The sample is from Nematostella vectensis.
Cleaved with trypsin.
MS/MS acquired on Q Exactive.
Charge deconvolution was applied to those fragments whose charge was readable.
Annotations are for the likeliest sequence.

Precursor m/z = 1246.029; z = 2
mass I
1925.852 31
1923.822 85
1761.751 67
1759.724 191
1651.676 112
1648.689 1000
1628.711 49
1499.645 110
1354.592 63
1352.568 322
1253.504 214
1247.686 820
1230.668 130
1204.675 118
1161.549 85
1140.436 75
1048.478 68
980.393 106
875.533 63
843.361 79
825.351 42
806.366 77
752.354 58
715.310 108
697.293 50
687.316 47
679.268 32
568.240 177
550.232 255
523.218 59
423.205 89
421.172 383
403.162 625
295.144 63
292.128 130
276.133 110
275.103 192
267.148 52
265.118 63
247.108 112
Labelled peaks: 806.366 y6, 1048.478 y10, 1161.549 y11, 1648.689 y15, 1923.822 y17, 421.172 b3, 568.240 b4, 715.310 b5, 843.361 b6, 1759.724 y16-NH3, 275.103 b2-H2O, 403.162 b3-H2O, 550.232 b4-H2O, 697.293 b5-H2O, 825.351 b6-H2O, 265.118 a2, 687.316 a5, 267.148 int FF-CO, 276.133 int QF, 292.128 int YQ, 295.144 int FF, 423.205 int QFF
Assignment: EYQFFQPDC[Carbamidomethyl]DLGGGAHC[Carbamidomethyl]IVFM - 0.90
Modifications: carbamidomethylation on C9 and carbamidomethylation on C17
Chemical formula: C111H155N27O33S3
Calculated monoisotopic mass: 2490.0443 Da
Intensity explained: 61%
Backbone bonds with an ion: 7 of 20
Order not fixed by the main ion series: E1-Q3, P7-D10, G12-A15, H16-M21